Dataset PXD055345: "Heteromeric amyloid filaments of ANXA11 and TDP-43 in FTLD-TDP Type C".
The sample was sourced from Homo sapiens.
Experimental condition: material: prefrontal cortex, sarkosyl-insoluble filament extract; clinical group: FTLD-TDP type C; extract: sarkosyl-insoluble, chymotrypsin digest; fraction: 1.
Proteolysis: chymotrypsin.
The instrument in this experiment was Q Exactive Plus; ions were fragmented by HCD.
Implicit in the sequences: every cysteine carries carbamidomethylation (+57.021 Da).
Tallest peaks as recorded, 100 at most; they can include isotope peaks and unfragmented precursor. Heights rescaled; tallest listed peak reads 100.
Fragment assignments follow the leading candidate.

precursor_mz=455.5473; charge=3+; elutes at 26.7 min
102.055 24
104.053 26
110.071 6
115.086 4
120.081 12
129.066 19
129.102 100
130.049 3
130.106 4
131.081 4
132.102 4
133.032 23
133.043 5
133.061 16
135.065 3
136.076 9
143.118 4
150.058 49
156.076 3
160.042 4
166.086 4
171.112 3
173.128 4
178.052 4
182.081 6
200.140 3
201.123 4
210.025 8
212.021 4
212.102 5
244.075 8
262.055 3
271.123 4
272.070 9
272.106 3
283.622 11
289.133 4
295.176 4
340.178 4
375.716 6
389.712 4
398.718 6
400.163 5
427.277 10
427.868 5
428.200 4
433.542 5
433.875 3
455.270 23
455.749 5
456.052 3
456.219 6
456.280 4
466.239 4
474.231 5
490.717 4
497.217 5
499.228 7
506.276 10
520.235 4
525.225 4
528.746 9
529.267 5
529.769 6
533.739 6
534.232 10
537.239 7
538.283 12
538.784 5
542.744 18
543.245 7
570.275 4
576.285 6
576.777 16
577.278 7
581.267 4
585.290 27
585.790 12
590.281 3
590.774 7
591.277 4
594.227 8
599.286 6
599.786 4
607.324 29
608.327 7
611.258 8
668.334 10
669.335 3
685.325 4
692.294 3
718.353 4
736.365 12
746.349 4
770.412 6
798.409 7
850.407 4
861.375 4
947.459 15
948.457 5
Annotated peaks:
y1	150.058
y4	506.276
y5	607.324
y6	736.365
y7	850.407
y8	947.459
y8++	474.231
y9++	538.283
y6-H2O	718.353
y9-H2O++	529.267
y9-NH3++	529.769
b2-H2O	272.070
b3-H2O	400.163
b4-H2O	497.217
b5-H2O	611.258
b8-H2O++	499.228
b9-H2O++	542.744
b10-H2O++	599.286
a1	102.055
PNETRS internal	685.325
imm(M)	104.053
imm(C(cam))	133.043
y9++ M+1	538.784
b9-H2O++ M+1	543.245
b10-H2O++ M+1	599.786
y5 M+1	608.327
y8 M+1	948.457
Peptide: ECKPNETRSLM (0.99)
Modified residues: only the fixed ones
Elemental formula: C54H93N17O20S2
Precursor error: -1.7 ppm
Bonds covered: 7 of 10
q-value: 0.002
Observed mass: 1363.620 Da
Termini: one end was not made by the enzyme
Order not fixed by the main ion series: E1-C2, R8-L10